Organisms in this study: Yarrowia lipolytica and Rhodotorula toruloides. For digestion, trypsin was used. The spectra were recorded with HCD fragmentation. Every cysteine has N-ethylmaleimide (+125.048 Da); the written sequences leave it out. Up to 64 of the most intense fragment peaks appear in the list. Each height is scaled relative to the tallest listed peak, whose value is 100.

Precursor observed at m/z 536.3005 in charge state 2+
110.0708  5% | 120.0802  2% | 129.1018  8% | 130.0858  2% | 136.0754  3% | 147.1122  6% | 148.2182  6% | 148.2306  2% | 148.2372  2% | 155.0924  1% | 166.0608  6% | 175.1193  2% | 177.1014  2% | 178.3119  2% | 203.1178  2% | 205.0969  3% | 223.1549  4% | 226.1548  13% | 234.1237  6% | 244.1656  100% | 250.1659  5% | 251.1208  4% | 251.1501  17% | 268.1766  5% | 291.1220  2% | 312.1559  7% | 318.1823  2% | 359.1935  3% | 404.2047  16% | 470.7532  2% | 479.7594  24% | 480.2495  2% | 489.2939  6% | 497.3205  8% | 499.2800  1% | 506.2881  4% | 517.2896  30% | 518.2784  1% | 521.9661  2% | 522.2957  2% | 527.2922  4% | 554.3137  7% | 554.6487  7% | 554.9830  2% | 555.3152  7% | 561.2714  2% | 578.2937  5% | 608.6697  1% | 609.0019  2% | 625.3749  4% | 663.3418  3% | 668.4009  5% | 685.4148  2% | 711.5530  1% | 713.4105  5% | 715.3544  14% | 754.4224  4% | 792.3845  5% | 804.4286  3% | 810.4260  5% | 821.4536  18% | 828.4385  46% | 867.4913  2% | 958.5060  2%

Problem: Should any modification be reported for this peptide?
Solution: Yes, it is modified: oxidation on H3.

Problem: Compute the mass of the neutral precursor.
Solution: (m/z − 1.00728) × 2 = 1070.586 Da.

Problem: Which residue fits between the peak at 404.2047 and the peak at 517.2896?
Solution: Observed difference: 113.0849. Matching residue: leucine or isoleucine (L/I). Residue mass: 113.0841.

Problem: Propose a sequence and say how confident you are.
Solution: IHH[Oxidation]IPVDPK - fairly confident

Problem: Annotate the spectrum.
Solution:
mz,ion
110.07,immonium H
129.10,y1-H2O
130.09,y1-NH3
147.11,y1
223.15,a2
226.15,y2-H2O
244.17,y2
251.15,b2
291.12,int(HH[Oxidation])
312.16,int(PVD)
359.19,y3
404.20,b3
470.75,y8-H2O^2
479.76,y8^2
489.29,a4
499.28,b4-H2O
517.29,b4
527.29,prec-H2O^2
555.32,y5
668.40,y6
685.41,a6
713.41,b6
804.43,y7-NH3
810.43,b7-H2O
821.45,y7
828.44,b7
958.51,y8

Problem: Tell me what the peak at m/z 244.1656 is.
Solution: Assignment for m/z 244.1656: y2, i.e. the last 2 residues (PK), charge 1+.

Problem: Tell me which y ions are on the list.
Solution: y1, y2, y3, y5, y6, y7 and y8.

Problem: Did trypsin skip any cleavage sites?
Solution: No.